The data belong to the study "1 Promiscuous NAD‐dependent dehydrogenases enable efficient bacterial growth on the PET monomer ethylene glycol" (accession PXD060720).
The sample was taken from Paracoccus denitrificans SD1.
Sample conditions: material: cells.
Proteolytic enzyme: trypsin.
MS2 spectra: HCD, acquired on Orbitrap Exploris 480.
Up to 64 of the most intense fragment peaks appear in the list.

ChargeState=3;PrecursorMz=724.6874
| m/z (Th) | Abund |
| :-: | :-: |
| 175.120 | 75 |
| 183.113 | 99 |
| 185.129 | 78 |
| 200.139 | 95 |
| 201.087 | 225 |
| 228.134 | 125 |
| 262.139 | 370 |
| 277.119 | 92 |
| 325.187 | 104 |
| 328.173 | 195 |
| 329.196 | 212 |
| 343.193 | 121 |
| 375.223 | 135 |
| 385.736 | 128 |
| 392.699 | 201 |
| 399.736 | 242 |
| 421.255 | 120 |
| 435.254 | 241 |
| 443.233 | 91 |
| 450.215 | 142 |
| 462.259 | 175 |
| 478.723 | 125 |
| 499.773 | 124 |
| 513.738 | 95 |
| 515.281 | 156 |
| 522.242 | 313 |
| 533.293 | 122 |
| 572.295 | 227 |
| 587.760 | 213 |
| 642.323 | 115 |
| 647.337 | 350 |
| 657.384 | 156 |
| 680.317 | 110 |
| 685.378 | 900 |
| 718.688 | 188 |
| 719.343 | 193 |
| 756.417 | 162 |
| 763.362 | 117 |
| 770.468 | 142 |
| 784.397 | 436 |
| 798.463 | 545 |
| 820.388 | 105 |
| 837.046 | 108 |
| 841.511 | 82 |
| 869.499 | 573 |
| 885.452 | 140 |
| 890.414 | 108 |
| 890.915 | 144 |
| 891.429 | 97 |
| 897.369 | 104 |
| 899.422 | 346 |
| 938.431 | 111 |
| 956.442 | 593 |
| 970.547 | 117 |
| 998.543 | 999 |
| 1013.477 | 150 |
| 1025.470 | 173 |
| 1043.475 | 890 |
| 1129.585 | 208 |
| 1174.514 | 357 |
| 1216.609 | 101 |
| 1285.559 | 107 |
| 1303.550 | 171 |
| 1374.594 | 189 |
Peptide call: GNRPFIIAEMSGN(+0.98)HNASLDK
Confidence in the match: 99%
Other possibilities: n/a
Formula: C92H146N28O31S
Calculated monoisotopic mass: 2171.0430 Da
Error: -1.2 ppm
Matched intensity: 83%
Bond coverage: 16 of 19
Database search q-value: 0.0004
Protein: N-acetylneuraminate synthase (Pden_3556, A1B7Y2)
Organism: Paracoccus denitrificans
Observed mass: 2171.040 Da
Order not fixed by the main ion series: G1-R3, P4-F5
Fragment annotation: 185.129 IA internal | 201.087 AE internal | 262.139 y(2) | 328.173 b(3) | 343.193 b(6)^2 | 375.223 y(3) | 392.699 y(7)^2 | 399.736 b(7)^2 | 435.254 b(8)^2 | 450.215 y(8)^2 | 462.259 y(4) | 478.723 y(9)^2 | 499.773 b(9)^2 | 515.281 y(5)-H2O | 522.242 y(10)^2 | 533.293 y(5) | 572.295 b(5) | 587.760 y(11)^2 | 647.337 y(6) | 657.384 a(6) | 685.378 b(6) | 718.688 prec-H2O^3 | 763.362 b(14)^2 | 770.468 a(7) | 784.397 y(7) | 798.463 b(7) | 820.388 b(15)^2 | 869.499 b(8) | 890.414 b(17)-H2O^2 | 890.915 b(17)-NH3^2 | 899.422 y(8) | 938.431 y(9)-H2O | 956.442 y(9) | 970.547 a(9) | 998.543 b(9) | 1013.477 b(19)^2 | 1025.470 y(10)-H2O | 1043.475 y(10) | 1129.585 b(10) | 1174.514 y(11) | 1216.609 b(11) | 1285.559 y(12)-H2O | 1303.550 y(12) | 1374.594 y(13)